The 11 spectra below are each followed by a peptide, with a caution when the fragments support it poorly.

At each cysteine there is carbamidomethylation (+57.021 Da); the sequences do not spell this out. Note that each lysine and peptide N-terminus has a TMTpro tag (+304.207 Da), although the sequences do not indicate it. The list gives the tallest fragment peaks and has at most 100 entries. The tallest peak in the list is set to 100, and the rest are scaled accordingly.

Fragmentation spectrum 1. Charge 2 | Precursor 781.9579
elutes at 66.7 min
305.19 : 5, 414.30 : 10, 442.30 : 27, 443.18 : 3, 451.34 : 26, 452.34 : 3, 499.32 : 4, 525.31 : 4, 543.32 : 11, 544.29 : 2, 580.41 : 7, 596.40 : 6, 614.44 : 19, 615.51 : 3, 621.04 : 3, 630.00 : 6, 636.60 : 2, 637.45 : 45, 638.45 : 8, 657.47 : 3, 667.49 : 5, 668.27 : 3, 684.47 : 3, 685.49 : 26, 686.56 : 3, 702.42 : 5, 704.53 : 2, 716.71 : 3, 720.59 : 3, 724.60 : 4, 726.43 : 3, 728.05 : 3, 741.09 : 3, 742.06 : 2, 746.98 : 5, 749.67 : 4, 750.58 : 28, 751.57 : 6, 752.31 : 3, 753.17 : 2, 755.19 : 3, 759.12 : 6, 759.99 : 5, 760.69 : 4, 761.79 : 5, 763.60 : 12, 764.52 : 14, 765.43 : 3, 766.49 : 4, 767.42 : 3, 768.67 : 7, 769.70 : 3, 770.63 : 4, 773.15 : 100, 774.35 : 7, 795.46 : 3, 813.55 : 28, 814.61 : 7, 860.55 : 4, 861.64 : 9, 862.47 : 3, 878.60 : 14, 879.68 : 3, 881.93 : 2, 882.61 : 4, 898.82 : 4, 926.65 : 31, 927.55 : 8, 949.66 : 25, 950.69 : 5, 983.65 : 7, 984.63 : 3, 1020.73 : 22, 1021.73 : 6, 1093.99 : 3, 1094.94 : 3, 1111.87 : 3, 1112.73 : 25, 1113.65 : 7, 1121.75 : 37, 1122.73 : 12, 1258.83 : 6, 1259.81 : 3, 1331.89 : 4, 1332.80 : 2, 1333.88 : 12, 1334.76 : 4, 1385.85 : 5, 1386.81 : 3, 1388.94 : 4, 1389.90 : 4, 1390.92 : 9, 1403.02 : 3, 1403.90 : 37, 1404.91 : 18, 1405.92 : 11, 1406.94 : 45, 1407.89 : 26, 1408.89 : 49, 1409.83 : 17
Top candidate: HTAAQLGEK
Certainty: 99%
From protein: Solute carrier family 12 member 2 (SLC12A2, P55011)
Taxon: Homo sapiens
Residues the ladder does not order: none
Fragment ions:
- a1, 414.30
- b1, 442.30
- b1 isotope, 443.18
- y1, 451.34
- y1 isotope, 452.34
- b2-H2O, 525.31
- b2, 543.32
- b2 isotope, 544.29
- y2, 580.41
- b3-H2O, 596.40
- b3, 614.44
- b3 isotope, 615.51
- y3, 637.45
- y3 isotope, 638.45
- a4, 657.47
- b4-H2O, 667.49
- b4, 685.49
- b4 isotope, 686.56
- y4, 750.58
- y4 isotope, 751.57
- p-H2O^2+, 773.15
- b5-H2O, 795.46
- b5, 813.55
- b5 isotope, 814.61
- y5-H2O, 860.55
- y5-NH3, 861.64
- y5-NH3 isotope, 862.47
- y5, 878.60
- y5 isotope, 879.68
- b6, 926.65
- b6 isotope, 927.55
- y6, 949.66
- y6 isotope, 950.69
- b7, 983.65
- b7 isotope, 984.63
- y7, 1020.73
- y7 isotope, 1021.73
- b8, 1112.73
- b8 isotope, 1113.65
- y8, 1121.75
- y8 isotope, 1122.73

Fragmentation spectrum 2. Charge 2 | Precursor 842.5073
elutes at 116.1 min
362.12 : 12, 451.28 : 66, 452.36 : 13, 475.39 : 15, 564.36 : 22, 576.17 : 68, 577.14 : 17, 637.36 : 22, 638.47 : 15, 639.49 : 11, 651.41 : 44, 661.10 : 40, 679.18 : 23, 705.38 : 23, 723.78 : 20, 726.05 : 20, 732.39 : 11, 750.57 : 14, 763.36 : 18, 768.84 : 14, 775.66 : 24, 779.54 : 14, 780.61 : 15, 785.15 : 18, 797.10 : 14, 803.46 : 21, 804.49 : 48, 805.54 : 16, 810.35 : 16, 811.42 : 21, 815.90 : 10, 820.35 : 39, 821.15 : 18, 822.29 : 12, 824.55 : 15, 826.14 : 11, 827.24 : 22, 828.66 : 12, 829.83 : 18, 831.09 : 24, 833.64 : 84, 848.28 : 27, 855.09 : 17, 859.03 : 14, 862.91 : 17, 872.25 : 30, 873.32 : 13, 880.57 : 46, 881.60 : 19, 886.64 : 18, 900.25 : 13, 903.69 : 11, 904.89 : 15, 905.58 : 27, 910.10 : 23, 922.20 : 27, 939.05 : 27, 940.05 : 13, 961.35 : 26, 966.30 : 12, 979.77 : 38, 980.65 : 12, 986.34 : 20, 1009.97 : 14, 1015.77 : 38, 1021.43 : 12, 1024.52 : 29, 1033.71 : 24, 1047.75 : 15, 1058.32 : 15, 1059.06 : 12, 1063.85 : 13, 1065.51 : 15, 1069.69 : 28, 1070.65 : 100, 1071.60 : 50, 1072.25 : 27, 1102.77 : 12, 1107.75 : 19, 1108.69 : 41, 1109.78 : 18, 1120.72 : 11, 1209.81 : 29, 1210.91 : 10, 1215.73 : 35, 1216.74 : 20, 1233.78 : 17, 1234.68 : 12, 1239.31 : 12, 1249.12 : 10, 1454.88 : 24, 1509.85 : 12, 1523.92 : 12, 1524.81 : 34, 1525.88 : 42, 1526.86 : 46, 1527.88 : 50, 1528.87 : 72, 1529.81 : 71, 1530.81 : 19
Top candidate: GLTEVTQSLK
Certainty: 99%
From protein: Tax1-binding protein 1 (TAX1BP1, Q86VP1)
Taxon: Homo sapiens
Residues the ladder does not order: none
Fragment ions:
- b1, 362.12
- y1, 451.28
- y1 isotope, 452.36
- b2, 475.39
- y2, 564.36
- b3, 576.17
- b3 isotope, 577.14
- y3, 651.41
- b4, 705.38
- y4, 779.54
- b5, 804.49
- b5 isotope, 805.54
- p-H2O^2+, 833.64
- y5, 880.57
- y5 isotope, 881.60
- b6, 905.58
- y6, 979.77
- y6 isotope, 980.65
- b7, 1033.71
- y7, 1108.69
- y7 isotope, 1109.78
- b8, 1120.72
- y8, 1209.81
- y8 isotope, 1210.91
- b9-H2O, 1215.73
- b9, 1233.78
- b9 isotope, 1234.68

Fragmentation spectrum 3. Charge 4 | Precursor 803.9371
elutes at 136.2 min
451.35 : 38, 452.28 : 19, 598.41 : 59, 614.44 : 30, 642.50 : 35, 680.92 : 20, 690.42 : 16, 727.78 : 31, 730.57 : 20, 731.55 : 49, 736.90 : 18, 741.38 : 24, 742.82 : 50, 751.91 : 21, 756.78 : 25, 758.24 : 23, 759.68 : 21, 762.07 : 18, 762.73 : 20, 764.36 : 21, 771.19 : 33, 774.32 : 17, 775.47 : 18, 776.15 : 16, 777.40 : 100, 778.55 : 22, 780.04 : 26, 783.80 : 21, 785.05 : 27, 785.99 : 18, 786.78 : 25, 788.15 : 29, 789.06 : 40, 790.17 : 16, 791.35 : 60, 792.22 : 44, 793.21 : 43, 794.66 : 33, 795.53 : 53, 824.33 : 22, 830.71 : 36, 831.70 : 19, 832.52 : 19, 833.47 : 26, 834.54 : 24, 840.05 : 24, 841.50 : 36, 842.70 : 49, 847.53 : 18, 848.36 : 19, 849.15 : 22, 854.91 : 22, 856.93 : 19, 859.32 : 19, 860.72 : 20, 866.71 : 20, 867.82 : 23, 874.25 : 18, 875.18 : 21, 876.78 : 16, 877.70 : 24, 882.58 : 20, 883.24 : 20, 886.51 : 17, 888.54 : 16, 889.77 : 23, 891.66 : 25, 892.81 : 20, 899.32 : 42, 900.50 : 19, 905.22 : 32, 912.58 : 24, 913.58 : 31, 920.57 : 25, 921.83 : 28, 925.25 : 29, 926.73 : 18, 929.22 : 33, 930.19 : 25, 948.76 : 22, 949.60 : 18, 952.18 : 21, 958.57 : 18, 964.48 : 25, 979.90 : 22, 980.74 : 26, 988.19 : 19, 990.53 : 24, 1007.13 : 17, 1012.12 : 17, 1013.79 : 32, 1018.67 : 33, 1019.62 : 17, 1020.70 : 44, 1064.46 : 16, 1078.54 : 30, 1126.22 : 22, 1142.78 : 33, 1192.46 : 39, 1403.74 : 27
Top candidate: LTLVVVEDDDQGKEQEHTFVFR
Certainty: 70%
Alternatives: something else - 30%
Fragment ions:
- b3-H2O, 614.44
- y13^3+, 642.50
- b4, 731.55
- b5, 830.71
- b5 isotope, 831.70
- y11^2+, 841.50
- y12^2+, 905.22
- b21^3+, 1013.79
- y14^2+, 1020.70
- y16^2+, 1142.78
- y9, 1192.46
- b10, 1403.74

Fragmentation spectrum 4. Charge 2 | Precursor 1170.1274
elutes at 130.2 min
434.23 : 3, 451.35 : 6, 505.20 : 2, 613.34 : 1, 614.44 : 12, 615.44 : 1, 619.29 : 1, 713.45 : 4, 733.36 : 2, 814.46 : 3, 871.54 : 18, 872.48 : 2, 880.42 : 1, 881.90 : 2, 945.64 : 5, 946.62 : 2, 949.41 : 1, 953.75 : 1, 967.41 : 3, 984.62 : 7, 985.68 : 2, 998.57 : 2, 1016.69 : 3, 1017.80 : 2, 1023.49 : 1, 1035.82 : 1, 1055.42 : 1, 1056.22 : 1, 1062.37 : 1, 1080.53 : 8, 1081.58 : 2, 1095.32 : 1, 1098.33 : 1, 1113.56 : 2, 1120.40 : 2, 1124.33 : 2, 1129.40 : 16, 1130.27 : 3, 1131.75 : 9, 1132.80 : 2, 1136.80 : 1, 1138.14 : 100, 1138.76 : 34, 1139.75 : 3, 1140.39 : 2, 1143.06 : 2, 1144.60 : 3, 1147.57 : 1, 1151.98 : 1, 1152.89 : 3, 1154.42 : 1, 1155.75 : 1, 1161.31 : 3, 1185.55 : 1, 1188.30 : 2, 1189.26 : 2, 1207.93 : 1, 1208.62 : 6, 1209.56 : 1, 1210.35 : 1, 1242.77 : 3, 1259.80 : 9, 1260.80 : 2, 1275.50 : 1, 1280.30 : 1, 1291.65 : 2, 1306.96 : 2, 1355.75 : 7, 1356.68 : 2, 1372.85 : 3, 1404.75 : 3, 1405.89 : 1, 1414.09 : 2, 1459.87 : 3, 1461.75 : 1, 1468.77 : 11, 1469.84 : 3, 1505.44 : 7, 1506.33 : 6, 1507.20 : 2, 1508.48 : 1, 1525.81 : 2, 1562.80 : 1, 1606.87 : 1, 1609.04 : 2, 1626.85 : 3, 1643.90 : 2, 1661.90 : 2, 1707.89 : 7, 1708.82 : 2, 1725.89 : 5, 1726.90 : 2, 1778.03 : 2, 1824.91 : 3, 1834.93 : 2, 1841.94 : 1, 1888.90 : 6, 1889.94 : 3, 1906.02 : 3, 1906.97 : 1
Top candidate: EAGGNM(+15.99)SIQFLGTVYK
Certainty: 99%
From protein: Propionyl-CoA carboxylase alpha chain, mitochondrial (PCCA, P05165)
Taxon: Homo sapiens
Residues the ladder does not order: A2-M6
Fragment ions:
- y1, 451.35
- y2, 614.44
- y2 isotope, 615.44
- y3, 713.45
- y4, 814.46
- y5, 871.54
- y5 isotope, 872.48
- b7, 967.41
- y6, 984.62
- y6 isotope, 985.68
- b8, 1080.53
- b8 isotope, 1081.58
- y7, 1131.75
- y7 isotope, 1132.80
- p-H2O^2+, 1161.31
- b9, 1208.62
- b9 isotope, 1209.56
- y8-NH3, 1242.77
- y8, 1259.80
- y8 isotope, 1260.80
- y9, 1372.85
- y10, 1459.87
- b11, 1468.77
- b11 isotope, 1469.84
- b12, 1525.81
- b13, 1626.85
- b14-H2O, 1707.89
- b14, 1725.89
- b14 isotope, 1726.90
- b15, 1888.90
- b15 isotope, 1889.94
- y15, 1906.02
- y15 isotope, 1906.97

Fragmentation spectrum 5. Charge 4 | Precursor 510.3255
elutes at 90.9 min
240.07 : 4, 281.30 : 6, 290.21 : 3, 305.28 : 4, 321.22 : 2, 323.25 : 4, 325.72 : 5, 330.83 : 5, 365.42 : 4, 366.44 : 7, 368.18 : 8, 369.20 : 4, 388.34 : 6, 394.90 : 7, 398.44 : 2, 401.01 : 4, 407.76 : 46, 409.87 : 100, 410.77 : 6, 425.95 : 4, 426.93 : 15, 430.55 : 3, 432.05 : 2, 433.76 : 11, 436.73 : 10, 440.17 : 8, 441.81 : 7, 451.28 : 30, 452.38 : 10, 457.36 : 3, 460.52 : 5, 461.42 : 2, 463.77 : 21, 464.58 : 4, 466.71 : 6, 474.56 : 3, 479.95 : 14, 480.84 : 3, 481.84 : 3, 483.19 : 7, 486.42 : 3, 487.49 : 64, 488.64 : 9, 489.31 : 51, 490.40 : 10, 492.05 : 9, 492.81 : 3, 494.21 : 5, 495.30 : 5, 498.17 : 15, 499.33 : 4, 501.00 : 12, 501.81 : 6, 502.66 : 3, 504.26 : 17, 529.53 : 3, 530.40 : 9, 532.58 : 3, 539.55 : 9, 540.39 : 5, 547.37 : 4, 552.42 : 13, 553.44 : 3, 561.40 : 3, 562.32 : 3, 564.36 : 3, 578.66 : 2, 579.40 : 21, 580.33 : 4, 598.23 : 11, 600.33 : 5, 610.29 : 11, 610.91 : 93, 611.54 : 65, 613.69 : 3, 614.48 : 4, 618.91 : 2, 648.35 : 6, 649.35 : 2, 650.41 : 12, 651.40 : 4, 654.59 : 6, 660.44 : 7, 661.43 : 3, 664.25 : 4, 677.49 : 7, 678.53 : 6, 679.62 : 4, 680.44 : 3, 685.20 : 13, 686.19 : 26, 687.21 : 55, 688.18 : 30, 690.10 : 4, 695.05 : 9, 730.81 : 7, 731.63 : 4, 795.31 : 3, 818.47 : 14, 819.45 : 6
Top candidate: EILAGKPAAQK
Certainty: 99%
From protein: Syntaxin-10 (STX10, O60499)
Taxon: Homo sapiens
Residues the ladder does not order: E1-I2, G5-K6, P7-A8
Fragment ions:
- y5^2+, 409.87
- y7^3+, 436.73
- y1, 451.28
- y1 isotope, 452.38
- y9^3+, 498.17
- b2, 547.37
- y2, 579.40
- y2 isotope, 580.33
- b6^2+, 610.91
- y3, 650.41
- y3 isotope, 651.40
- b3, 660.44
- b3 isotope, 661.43
- b8^2+, 695.05
- y5, 818.47
- y5 isotope, 819.45

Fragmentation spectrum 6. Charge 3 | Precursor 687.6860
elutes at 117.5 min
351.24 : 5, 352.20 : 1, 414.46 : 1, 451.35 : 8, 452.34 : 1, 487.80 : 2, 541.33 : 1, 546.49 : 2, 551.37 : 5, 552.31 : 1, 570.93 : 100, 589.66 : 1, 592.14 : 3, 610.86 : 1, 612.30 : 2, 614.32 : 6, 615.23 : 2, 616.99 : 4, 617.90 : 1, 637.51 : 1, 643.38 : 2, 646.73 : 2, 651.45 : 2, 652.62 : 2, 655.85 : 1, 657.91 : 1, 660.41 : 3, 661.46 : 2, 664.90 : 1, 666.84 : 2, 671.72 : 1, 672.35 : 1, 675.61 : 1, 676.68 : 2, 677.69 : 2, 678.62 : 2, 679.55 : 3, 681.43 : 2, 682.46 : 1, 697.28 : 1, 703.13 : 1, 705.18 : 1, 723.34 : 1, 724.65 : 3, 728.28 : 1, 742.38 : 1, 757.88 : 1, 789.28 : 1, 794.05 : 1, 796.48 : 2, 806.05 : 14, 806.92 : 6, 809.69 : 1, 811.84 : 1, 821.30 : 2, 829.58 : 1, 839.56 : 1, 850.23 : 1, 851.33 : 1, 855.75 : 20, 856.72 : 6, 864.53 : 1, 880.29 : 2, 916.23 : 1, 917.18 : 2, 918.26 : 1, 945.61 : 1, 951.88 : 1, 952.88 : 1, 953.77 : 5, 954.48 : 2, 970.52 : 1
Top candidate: YVQSGMMMSQYK
Certainty: 90%
From protein: Nipped-B-like protein (NIPBL, Q6KC79)
Taxon: Homo sapiens
Residues the ladder does not order: Y1-M7
Fragment ions:
- y1, 451.35
- y1 isotope, 452.34
- b7^2+, 551.37
- y2, 614.32
- y2 isotope, 615.23
- b8^2+, 616.99
- b9^2+, 660.41
- b11^2+, 806.05

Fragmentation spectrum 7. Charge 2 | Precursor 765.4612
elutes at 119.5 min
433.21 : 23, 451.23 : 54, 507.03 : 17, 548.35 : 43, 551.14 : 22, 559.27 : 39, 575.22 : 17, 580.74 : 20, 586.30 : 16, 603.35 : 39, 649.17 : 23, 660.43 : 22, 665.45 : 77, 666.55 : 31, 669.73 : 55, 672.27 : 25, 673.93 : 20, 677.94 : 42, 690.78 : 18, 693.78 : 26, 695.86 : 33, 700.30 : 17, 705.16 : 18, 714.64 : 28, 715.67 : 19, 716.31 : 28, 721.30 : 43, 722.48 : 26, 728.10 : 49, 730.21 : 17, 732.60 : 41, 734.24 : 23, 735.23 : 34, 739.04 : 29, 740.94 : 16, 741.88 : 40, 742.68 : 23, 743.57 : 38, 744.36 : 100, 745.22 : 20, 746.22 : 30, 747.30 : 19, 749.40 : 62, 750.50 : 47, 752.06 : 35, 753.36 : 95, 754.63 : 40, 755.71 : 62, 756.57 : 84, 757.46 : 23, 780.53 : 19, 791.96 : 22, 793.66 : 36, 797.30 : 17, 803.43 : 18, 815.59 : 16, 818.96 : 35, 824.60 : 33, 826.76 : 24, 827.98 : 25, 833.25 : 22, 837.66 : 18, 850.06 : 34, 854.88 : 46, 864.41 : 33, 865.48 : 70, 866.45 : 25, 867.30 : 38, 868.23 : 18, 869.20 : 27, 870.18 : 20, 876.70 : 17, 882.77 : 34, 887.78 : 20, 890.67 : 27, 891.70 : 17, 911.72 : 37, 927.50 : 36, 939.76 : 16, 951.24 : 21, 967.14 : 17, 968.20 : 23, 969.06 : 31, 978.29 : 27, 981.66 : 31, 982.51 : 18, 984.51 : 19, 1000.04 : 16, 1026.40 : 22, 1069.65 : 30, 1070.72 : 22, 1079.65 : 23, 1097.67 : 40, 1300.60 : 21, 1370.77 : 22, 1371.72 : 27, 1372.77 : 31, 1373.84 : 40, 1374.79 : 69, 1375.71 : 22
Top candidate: QAVFDLTK
Certainty: 99%
From protein: Centrosome-associated protein 350 (CEP350, Q5VT06)
Taxon: Homo sapiens
Residues the ladder does not order: A2-V3, L6-T7
Fragment ions:
- b1, 433.21
- y1, 451.23
- b3-NH3, 586.30
- b3, 603.35
- y3, 665.45
- y3 isotope, 666.55
- p-H2O^2+, 756.57
- y4, 780.53
- b5, 865.48
- b5 isotope, 866.45
- y5, 927.50
- b7, 1079.65
- y7, 1097.67

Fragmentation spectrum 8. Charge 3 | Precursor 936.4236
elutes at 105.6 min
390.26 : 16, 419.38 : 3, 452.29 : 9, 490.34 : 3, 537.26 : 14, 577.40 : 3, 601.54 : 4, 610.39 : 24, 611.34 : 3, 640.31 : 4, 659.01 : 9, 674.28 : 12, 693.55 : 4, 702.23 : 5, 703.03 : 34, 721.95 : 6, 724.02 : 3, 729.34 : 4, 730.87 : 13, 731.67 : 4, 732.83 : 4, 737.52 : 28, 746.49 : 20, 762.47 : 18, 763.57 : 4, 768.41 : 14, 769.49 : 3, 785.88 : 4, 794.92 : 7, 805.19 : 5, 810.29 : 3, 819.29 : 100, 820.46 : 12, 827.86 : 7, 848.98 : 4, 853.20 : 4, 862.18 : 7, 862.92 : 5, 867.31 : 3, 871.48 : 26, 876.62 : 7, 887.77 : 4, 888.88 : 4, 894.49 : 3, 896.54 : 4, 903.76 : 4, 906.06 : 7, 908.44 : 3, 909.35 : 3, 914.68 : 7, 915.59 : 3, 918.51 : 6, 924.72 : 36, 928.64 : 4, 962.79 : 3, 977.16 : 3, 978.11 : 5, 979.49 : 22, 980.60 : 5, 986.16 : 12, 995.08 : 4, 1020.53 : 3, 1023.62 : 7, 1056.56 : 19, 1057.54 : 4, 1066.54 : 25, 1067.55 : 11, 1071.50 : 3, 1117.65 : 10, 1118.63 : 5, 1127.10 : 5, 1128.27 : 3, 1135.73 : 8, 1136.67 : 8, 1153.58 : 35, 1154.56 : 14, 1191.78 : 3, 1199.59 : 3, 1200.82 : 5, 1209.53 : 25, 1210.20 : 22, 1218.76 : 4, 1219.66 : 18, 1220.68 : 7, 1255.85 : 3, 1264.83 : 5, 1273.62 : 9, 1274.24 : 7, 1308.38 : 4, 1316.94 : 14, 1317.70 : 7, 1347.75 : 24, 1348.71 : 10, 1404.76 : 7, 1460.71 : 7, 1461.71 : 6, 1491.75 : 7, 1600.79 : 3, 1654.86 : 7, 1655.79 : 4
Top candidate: FSTQCQYQGSYSSCGPQFQSR
Certainty: 99%
From protein: Keratinocyte proline-rich protein (KPRP, Q5T749)
Taxon: Homo sapiens
Residues the ladder does not order: S2-Q4, P16-Q17
Fragment ions:
- y3, 390.26
- b1, 452.29
- y4, 537.26
- y10^2+, 577.40
- b7^2+, 610.39
- y11^2+, 659.01
- y13^2+, 730.87
- b10-H2O^2+, 737.52
- b10^2+, 746.49
- y6, 762.47
- y6 isotope, 763.57
- b4, 768.41
- b4 isotope, 769.49
- y14^2+, 794.92
- y7 or b11-H2O^2+, 819.29
- b12^2+, 871.48
- y15^2+, 876.62
- b5, 928.64
- y8, 979.49
- y8 isotope, 980.60
- b14-H2O^2+, 986.16
- b14^2+, 995.08
- y17^2+, 1020.53
- b15^2+, 1023.62
- b6, 1056.56
- b6 isotope, 1057.54
- y9, 1066.54
- y9 isotope, 1067.55
- y10, 1153.58
- y10 isotope, 1154.56
- b18^2+, 1209.53
- b7, 1219.66
- b7 isotope, 1220.68
- b19^2+, 1273.62
- b20^2+, 1316.94
- b8, 1347.75
- b8 isotope, 1348.71
- b9, 1404.76
- y13, 1460.71
- y13 isotope, 1461.71
- b10, 1491.75
- b11, 1654.86
- b11 isotope, 1655.79

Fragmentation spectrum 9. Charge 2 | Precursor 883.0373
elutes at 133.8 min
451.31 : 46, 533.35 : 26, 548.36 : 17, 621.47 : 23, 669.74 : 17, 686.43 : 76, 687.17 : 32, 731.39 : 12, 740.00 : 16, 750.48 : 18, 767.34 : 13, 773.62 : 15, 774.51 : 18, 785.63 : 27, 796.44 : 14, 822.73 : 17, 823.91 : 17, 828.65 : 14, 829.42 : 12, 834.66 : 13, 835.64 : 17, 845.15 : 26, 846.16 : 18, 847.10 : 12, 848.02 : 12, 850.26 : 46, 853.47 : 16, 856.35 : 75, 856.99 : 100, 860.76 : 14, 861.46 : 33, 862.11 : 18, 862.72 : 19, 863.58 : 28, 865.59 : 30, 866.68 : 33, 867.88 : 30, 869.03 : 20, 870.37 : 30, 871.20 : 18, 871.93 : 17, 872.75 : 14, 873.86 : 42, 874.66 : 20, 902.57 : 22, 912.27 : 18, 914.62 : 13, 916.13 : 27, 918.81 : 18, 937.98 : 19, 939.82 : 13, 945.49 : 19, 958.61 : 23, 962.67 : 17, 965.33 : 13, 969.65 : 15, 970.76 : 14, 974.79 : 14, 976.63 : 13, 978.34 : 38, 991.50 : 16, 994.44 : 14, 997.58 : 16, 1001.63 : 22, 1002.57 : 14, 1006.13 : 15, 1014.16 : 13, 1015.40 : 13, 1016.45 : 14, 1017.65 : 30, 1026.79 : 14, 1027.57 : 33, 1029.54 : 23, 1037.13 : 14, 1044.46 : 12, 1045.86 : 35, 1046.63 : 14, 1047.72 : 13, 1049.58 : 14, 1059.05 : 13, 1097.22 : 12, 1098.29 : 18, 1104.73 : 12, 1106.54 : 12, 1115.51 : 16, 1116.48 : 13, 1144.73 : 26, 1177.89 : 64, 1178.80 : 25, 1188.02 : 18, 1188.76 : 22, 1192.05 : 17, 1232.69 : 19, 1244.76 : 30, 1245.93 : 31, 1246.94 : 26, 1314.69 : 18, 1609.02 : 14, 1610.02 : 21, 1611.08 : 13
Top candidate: LDQLQLEGLK
Certainty: 90%
From protein: Calcium-independent phospholipase A2-gamma (PNPLA8, Q9NP80)
Taxon: Homo sapiens
Residues the ladder does not order: L1-D2, G8-L9
Fragment ions:
- y1, 451.31
- b2, 533.35
- y3, 621.47
- y4, 750.48
- b4, 774.51
- y5, 863.58
- p-H2O^2+, 873.86
- b5, 902.57
- y6, 991.50
- b6-H2O, 997.58
- y7, 1104.73
- b7, 1144.73
- y8, 1232.69
- b9, 1314.69

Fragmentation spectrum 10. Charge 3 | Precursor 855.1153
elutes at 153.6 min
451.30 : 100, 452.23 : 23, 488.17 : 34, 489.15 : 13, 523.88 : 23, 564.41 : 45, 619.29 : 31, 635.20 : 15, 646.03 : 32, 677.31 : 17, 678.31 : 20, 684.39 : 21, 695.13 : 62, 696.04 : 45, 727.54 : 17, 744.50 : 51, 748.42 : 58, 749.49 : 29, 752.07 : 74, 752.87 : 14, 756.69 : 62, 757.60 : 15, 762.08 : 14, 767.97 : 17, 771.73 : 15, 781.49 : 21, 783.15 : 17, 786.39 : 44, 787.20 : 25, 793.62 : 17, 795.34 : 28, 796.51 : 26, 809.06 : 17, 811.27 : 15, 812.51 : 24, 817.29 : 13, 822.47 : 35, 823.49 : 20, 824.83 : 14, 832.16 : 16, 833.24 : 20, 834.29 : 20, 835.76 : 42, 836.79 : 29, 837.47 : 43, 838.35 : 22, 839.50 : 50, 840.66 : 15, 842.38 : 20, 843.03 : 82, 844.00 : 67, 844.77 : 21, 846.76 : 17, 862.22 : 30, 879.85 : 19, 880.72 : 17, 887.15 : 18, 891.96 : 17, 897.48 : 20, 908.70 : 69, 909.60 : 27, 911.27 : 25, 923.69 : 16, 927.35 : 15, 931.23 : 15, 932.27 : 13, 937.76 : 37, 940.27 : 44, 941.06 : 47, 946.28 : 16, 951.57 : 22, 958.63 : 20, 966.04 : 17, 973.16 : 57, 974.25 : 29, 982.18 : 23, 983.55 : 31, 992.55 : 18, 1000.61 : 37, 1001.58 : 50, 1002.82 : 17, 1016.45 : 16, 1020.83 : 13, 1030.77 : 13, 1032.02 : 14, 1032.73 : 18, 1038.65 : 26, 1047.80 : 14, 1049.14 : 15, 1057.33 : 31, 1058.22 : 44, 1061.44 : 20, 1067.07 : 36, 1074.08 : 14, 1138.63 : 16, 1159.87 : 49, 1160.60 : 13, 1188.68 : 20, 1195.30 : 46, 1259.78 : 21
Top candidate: EVDVEGLDEVLSLLEMGNAAR
Certainty: 90%
From protein: Kinesin-like protein KIF7 (KIF7, Q2M1P5)
Taxon: Homo sapiens
Residues the ladder does not order: E1-D3, V4-L11, N18-A19
Fragment ions:
- y5, 488.17
- y5 isotope, 489.15
- y6, 619.29
- y7, 748.42
- y7 isotope, 749.49
- b11^2+, 752.07
- b12^2+, 795.34
- b14^2+, 908.70
- y18^2+, 958.63
- b15^2+, 973.16
- b16^2+, 1038.65
- b17-H2O^2+, 1058.22
- y10, 1061.44
- b17^2+, 1067.07
- b19^2+, 1159.87
- b20^2+, 1195.30

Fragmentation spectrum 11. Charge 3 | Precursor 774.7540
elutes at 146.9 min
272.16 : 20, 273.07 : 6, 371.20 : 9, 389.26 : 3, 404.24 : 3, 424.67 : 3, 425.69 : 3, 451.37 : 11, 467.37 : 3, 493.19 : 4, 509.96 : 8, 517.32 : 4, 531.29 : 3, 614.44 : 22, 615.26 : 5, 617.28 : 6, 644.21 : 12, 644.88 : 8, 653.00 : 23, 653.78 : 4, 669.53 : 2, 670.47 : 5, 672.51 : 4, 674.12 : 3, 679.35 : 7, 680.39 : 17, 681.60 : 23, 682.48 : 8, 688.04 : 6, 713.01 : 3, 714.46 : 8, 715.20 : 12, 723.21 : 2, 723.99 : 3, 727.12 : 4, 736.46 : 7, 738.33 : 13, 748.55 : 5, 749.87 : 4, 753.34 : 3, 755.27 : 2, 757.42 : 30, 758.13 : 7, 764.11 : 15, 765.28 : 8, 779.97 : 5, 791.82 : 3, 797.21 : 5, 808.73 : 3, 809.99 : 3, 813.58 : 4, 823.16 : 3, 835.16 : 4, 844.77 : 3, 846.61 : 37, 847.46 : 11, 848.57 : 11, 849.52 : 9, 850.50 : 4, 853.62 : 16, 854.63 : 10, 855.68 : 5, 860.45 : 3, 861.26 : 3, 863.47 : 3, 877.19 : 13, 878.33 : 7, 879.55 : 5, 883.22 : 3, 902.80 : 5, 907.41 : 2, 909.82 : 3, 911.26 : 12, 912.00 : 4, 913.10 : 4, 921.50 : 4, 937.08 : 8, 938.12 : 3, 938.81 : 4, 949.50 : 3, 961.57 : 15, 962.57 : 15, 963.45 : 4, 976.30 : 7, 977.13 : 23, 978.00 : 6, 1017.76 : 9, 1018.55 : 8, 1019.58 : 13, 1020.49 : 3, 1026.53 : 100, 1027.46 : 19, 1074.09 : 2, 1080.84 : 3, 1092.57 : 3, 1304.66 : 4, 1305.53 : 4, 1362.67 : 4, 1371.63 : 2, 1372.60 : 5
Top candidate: VLYPALGPDGSALFDMVPR
Certainty: 99%
Residues the ladder does not order: P4-A5, P8-D9, G10-F14, P18-R19
Fragment ions:
- y2, 272.16
- y3, 371.20
- b1, 404.24
- b2, 517.32
- y5, 617.28
- y12^2+, 653.00
- b3, 680.39
- y13^2+, 681.60
- b12-H2O^2+, 714.46
- y14^2+, 738.33
- b14^2+, 853.62
- y7-NH3, 860.45
- b15^2+, 911.26
- b6, 961.57
- b17^2+, 1026.53
- y10, 1092.57
- y12, 1304.66

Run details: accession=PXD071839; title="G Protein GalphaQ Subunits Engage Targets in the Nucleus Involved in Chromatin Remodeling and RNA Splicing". The sample was obtained from Homo sapiens. Experimental condition: strain: HEK293A; material: cells; extract: streptavidin pulldown of biotinylated proteins; multiplexed conditions: Galphaq(Q209L)-TurboID, Galphaq(wild type)-TurboID, TurboID-CaaX control. Enzyme: trypsin. Tandem mass spectra were obtained on Orbitrap Fusion by means of CID fragmentation. Fragment m/z values are accurate only to about 0.5.